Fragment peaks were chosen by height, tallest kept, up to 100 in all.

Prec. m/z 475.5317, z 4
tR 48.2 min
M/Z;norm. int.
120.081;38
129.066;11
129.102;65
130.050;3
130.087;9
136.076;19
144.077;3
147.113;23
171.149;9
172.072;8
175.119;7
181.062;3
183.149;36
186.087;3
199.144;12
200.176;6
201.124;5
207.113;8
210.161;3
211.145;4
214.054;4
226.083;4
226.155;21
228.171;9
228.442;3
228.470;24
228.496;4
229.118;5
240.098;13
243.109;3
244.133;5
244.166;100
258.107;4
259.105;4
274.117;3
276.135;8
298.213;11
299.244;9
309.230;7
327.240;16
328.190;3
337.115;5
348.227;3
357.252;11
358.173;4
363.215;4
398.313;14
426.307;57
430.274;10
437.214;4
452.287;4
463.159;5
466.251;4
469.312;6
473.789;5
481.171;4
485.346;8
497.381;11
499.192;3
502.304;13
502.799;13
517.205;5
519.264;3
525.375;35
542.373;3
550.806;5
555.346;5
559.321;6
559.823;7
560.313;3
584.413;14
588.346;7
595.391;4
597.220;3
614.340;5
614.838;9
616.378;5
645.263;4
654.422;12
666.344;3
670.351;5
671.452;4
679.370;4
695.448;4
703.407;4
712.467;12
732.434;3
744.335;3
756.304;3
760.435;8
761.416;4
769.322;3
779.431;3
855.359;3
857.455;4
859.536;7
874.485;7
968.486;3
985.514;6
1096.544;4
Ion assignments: 147.113 = y1; 244.166 = y2; 357.252 = y3; 485.346 = y4; 584.413 = y5; 712.467 = y6; 859.536 = y7; 430.274 = y7++; 473.789 = y8++; 502.304 = y9++; 559.321 = y10++; 228.171 = b2; 327.240 = b3; 426.307 = b4; 525.375 = b5; 654.422 = b6; 129.102 = y1-H2O; 130.087 = y1-NH3; 226.155 = y2-H2O; 695.448 = y6-NH3; 348.227 = y6-NH3++; 550.806 = y10-NH3++; 614.340 = y11-H2O++; 614.838 = y11-NH3++; 210.161 = b2-H2O; 211.145 = b2-NH3; 309.230 = b3-H2O; 200.176 = a2; 299.244 = a3; 398.313 = a4; 497.381 = a5; 144.077 = int NG-CO; 171.149 = int VV-CO; 172.072 = int NG; 199.144 = int VV; 201.124 = int VE-CO; 229.118 = int VE; 240.098 = int EQ-H2O; 243.109 = int QN; 258.107 = int EQ; 259.105 = int NGS; 276.135 = int FQ; 298.213 = int VVV; 469.312 = int QVKI; 120.081 = immonium F; 559.823 = y10++ 13C
What it could be: {"KVVVVEQNGSFQVKIPK": "99%"}
Modified residues: none; Theoretical neutral mass: 1898.0989 Da; Precursor error: -0.7 ppm; Matched intensity: 68%; Bonds covered: 15 of 16; From protein: Zinc finger protein 740 (ZNF740, Q8NDX6); Species: Homo sapiens; Neutral mass: 1898.098 Da; Order taken from the database: K1-V2

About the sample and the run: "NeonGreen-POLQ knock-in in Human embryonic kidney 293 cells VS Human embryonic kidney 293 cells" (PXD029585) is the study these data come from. Sampled organism(s): Homo sapiens. Sample conditions: strain: HEK-293T; material: nuclear extract; extract: mNeonGreen-Trap immunoprecipitation. Cleaved with trypsin. These are HCD spectra acquired on Orbitrap Exploris 480.